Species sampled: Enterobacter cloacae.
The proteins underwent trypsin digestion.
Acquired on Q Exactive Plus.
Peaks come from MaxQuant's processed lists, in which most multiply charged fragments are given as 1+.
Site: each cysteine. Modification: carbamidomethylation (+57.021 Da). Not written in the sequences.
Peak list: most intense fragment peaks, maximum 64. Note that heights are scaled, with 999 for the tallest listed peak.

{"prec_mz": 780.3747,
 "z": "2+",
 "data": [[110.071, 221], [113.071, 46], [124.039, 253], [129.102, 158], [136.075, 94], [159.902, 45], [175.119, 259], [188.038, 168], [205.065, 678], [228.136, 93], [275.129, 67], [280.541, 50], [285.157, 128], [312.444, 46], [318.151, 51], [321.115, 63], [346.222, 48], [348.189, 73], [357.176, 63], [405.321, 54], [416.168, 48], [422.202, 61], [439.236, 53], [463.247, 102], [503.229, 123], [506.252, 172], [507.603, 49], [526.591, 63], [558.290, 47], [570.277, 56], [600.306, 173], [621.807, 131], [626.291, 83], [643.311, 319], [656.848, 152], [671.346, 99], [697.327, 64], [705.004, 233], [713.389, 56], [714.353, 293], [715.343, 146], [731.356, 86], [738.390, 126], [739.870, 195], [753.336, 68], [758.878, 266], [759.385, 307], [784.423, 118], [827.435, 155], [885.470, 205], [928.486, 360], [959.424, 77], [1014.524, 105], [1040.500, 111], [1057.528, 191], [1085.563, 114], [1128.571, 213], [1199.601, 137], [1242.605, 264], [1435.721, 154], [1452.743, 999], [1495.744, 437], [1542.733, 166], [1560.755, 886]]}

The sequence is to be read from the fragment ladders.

The precursor is at m/z 780.3747, its charge is 2+, and its neutral mass is 1558.735 Da.

Beginning at water plus a proton (19.018), read the y ions from the C-terminus:
y1 175.119: +156.101 = R
y2 346.222: +171.103 = K(+43.01)
y3 506.252: +160.030 = C(+57.02)
y4 643.311: +137.059 = H
y5 714.353: +71.042 = A
y6 827.435: +113.082 = L/I
y7 928.486: +101.051 = T
y8 1057.528: +129.042 = E
y9 1128.571: +71.043 = A
y10 1242.605: +114.034 = N
Intact peptide (MH+) less the final y ion: 317.14 = possibly M + W (order not shown)

We read the b series from the N-terminus, starting from a proton (1.007):
b2 205.065: +204.058 = possibly G + M(+15.99) (order not shown)
b3 318.151: +113.086 = L/I
b5 503.229: +185.078 = possibly A + N, or G + Q (order not shown)

What the steps support is [gap 204.058]LNAETLAHCK(+43.01)R; they leave the rest open. I and L are not distinguished.

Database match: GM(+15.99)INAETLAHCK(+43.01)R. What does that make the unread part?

GM(+15.99) accounts for the 204.058 gap (calc. 204.057).
The peptide's calculated mass is 1558.734 Da.

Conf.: probable
Assignments: 205.065 -> b2, 928.486 -> y7, 643.311 -> y4, 714.353 -> y5, 1242.605 -> y10, 175.119 -> y1, 110.071 -> imm. H, 1128.571 -> y9, 1057.528 -> y8, 506.252 -> y3, 827.435 -> y6, 621.807 -> y10++, 503.229 -> b5, 1040.500 -> y8-NH3, 626.291 -> y4-NH3, 697.327 -> y5-NH3, 439.236 -> b5-CH4SO, 318.151 -> b3, 346.222 -> y2